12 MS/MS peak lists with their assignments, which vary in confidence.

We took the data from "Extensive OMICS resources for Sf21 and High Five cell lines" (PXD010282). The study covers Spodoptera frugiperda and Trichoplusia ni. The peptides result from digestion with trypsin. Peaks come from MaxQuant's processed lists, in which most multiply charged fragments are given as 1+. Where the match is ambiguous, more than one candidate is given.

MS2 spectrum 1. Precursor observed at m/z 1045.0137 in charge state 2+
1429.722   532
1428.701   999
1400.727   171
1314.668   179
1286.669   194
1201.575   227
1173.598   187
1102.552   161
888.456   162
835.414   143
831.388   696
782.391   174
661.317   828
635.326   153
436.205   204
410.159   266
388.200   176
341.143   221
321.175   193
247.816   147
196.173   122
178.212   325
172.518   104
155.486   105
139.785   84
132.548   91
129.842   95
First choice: RSLTEEDLWALNPQDSSK (0.90)
Intensity explained: 61%
Backbone bonds with an ion: 6 of 17
From protein: ABC-type glutathione-S-conjugate transporter (LOC113497341, A0A7E5VWF1)
Fragment matches:
y3	321.175
y4	436.205
y6	661.317
y8	888.456
b7	831.388
b10	1201.575
b11	1314.668
b12	1428.701
a10	1173.598
a11	1286.669
a12	1400.727
PQD internal	341.143

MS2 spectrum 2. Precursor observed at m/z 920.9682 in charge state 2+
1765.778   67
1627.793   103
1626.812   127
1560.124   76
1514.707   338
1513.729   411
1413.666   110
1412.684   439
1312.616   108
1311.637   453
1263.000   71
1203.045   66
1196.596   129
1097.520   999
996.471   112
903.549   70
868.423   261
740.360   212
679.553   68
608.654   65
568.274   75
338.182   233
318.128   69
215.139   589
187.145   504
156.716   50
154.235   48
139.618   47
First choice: TLLTTDVTQQATTEYR (0.99)
Intensity explained: 77%
Backbone bonds with an ion: 11 of 15
From protein: Uncharacterized protein LOC113501861 isoform X1 (LOC113501861, A0A7E5WE51)
Fragment matches:
y2	338.182
y4	568.274
y6	740.360
y7	868.423
y8	996.471
y9	1097.520
y10	1196.596
y11	1311.637
y12	1412.684
y13	1513.729
y14	1626.812
b2	215.139
a2	187.145

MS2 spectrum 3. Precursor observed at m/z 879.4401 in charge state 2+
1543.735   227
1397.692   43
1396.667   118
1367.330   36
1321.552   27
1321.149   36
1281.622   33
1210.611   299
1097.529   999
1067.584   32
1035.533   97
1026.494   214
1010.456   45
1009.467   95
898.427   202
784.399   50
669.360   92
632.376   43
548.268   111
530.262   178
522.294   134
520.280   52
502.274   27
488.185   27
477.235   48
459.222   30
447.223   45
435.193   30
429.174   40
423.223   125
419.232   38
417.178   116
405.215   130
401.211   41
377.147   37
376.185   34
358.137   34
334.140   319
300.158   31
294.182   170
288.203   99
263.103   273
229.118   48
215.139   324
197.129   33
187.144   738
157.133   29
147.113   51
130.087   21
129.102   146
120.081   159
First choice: TIFDAIAQNDFVEFK (0.99)
Intensity explained: 88%
Backbone bonds with an ion: 13 of 14
From protein: Ankyrin repeat and MYND domain-containing protein 2 (LOC113491766, A0A7E5V8W6)
Fragment matches:
y1	147.113
y2	294.182
y3	423.223
y4	522.294
y5	669.360
y6	784.399
y7	898.427
y8	1026.494
y9	1097.529
y10	1210.611
y11	1281.622
y12	1396.667
y13	1543.735
b2	215.139
b4	477.235
b5	548.268
y1-H2O	129.102
y1-NH3	130.087
y3-H2O	405.215
y8-NH3	1009.467
b2-H2O	197.129
b4-H2O	459.222
b5-H2O	530.262
a2	187.144
a5	520.280
VE internal	229.118
FD internal	263.103
DAI internal	300.158
FDA internal	334.140
QND internal	358.137
IFD internal	376.185
NDF internal	377.147
AQND internal	429.174
IFDA internal	447.223
Imm-F	120.081

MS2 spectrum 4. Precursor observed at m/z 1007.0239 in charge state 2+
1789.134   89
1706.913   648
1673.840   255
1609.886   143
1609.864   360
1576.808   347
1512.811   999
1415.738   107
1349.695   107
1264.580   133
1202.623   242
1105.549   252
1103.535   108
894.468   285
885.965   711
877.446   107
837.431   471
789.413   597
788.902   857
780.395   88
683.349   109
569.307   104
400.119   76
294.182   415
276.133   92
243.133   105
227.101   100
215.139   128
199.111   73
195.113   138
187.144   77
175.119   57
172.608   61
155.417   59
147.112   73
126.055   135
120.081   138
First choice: ELPPPPVIM[+15.9949]EPEVFQFK (0.90)
Intensity explained: 74%
Backbone bonds with an ion: 7 of 16
From protein: WW domain-binding protein 4 (LOC113497172, A0A7E5VVM2)
Fragment matches:
y1	147.112
y2	294.182
y4	569.307
y7	894.468
y13	1576.808
y13²⁺	788.902
y14	1673.840
y14²⁺	837.431
y15²⁺	885.965
b2	243.133
y6-NH3	780.395
y7-NH3	877.446
y11-NH3²⁺	683.349
y13-CH4SO	1512.811
y14-CH4SO	1609.864
y15-CH4SO	1706.913
a2	215.139
PP internal	195.113
EP internal	227.101
FQ internal	276.133
Imm-F	120.081

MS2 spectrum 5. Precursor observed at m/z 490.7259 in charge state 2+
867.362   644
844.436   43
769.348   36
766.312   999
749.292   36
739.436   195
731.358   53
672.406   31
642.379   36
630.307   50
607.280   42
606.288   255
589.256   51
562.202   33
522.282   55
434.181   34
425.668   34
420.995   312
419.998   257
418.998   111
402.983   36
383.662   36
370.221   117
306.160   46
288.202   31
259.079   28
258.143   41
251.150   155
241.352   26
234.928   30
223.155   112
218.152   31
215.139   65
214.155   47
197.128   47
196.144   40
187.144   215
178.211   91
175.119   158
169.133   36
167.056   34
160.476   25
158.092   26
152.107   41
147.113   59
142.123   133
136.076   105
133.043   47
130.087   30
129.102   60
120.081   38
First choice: LTC[+57.0215]NWMR (0.98)
Intensity explained: 51%
Backbone bonds with an ion: 5 of 6
Fragment matches:
y1	175.119
y2	306.160
y4	606.288
y5	766.312
y5²⁺	383.662
y6	867.362
y6²⁺	434.181
b2	215.139
y1-NH3	158.092
y4-NH3	589.256
y5-NH3	749.292
y6-NH3²⁺	425.668
b2-H2O	197.128
a2	187.144
Imm-C(cam)	133.043

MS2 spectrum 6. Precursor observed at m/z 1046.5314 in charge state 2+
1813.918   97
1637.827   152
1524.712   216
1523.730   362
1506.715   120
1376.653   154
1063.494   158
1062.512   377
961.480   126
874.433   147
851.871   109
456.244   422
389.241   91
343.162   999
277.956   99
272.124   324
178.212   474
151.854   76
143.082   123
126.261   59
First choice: AAEAIIFNSITSGAQNDLEK (0.90)
Intensity explained: 67%
Backbone bonds with an ion: 9 of 19
From protein: Paraplegin (LOC113504325, A0A7E5WNR7)
Fragment matches:
y3	389.241
y8	874.433
y10	1062.512
y13	1376.653
y14	1523.730
b2	143.082
b3	272.124
b4	343.162
b5	456.244
y14-NH3	1506.715

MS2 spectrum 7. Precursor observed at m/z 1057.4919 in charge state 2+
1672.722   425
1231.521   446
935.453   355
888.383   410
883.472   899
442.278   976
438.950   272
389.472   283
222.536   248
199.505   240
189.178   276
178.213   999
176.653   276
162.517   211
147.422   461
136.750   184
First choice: EDRQFPDEVDTPQDVPAR (0.60)
Fragment matches:
y4	442.278
y8	883.472
y16²⁺	935.453
b7	888.383
b10	1231.521
b14	1672.722

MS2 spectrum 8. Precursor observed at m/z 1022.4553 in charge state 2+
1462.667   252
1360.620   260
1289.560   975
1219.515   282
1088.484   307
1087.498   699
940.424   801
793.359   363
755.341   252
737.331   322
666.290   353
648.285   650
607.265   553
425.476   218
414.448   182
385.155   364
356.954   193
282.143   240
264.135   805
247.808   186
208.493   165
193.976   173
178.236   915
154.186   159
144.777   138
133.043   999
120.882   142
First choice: [-17.0265]-QIC[+57.0215]PTTAAMFFSVDDETK (0.90)
Intensity explained: 54%
Backbone bonds with an ion: 7 of 17
From protein: Alanine--tRNA ligase (LOC113501557, A0A7E5WDQ2)
Fragment matches:
y5	607.265
y7	793.359
y8	940.424
y9	1087.498
y11	1289.560
y12	1360.620
b3	385.155
b7	755.341
b6-H2O	666.290
b7-H2O	737.331
Imm-C(cam)	133.043

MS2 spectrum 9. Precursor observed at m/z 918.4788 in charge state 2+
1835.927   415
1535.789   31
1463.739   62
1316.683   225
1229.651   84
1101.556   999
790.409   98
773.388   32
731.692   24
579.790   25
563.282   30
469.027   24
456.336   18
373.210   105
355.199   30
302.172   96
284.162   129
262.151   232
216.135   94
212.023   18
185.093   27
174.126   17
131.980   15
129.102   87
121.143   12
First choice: TTVAFSKPVDQSVVDSR (0.90)
Intensity explained: 74%
Backbone bonds with an ion: 7 of 16
From protein: Geranylgeranyl transferase type-2 subunit alpha (LOC113493518, A0A7E5VGD0)
Fragment matches:
y2	262.151
y7	790.409
y10	1101.556
y11	1229.651
y12	1316.683
y13	1463.739
b3	302.172
b4	373.210
b2-H2O	185.093
b3-H2O	284.162
b4-H2O	355.199
SK internal	216.135

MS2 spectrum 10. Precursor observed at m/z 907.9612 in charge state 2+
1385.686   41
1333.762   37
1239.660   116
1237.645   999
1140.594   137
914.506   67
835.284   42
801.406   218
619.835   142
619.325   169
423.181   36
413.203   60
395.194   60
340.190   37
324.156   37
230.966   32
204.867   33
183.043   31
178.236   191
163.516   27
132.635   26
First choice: ESLTFPPEIPISEEAR (0.90)
Intensity explained: 68%
Backbone bonds with an ion: 4 of 15
Fragment matches:
y7	801.406
y8	914.506
y10	1140.594
y11	1237.645
y11²⁺	619.325
b4-H2O	413.203
PPE internal	324.156
PEI internal	340.190

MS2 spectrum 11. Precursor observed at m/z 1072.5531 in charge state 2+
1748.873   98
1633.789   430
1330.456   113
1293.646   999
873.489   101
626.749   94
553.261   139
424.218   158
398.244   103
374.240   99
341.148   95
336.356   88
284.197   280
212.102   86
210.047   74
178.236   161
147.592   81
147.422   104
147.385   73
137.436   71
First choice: LGLINPNEPQQFTGQTSATK (0.60)
Fragment matches:
y12	1293.646
y15	1633.789
b3	284.197
NP internal	212.102
PNE internal	341.148

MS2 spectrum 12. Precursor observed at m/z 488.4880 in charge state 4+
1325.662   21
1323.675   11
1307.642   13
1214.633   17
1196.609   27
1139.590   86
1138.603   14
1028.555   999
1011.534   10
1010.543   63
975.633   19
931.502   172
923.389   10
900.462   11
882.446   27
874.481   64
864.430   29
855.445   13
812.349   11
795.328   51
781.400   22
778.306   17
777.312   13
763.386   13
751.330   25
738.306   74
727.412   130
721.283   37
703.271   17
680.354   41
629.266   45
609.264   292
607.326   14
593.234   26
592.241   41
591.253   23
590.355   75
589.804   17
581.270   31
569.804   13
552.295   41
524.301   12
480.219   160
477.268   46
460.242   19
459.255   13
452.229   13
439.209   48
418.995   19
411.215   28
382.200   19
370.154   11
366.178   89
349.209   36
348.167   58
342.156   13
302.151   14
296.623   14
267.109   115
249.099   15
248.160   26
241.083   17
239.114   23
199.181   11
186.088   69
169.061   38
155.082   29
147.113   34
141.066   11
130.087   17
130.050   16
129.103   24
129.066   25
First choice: HEVNEEGQPGFHIQTTK (0.99)
Intensity explained: 86%
Backbone bonds with an ion: 15 of 16
From protein: Caprin homolog (LOC113508429, A0A7E5X247)
Fragment matches:
y1	147.113
y2	248.160
y3	349.209
y4	477.268
y5	590.355
y6	727.412
y7	874.481
y8	931.502
y9	1028.555
y11²⁺	607.326
b2	267.109
b3	366.178
b4	480.219
b5	609.264
b6	738.306
b7	795.328
b8	923.389
y1-H2O	129.103
y1-NH3	130.087
y4-H2O	459.255
y4-NH3	460.242
y9-H2O	1010.543
y9-NH3	1011.534
y10-H2O	1138.603
y10-NH3	1139.590
y10-H2O²⁺	569.804
y11-NH3	1196.609
y12-NH3	1325.662
b2-H2O	249.099
b3-H2O	348.167
b5-H2O	591.253
b5-NH3	592.241
b5-NH3²⁺	296.623
b6-NH3	721.283
b7-H2O	777.312
b7-NH3	778.306
a2	239.114
a4	452.229
a5	581.270
PG internal	155.082
GQ internal	186.088
PGF internal	302.151
GFH internal	342.156
PGFH internal	439.209
PGFHI internal	552.295
PGFHIQ internal	680.354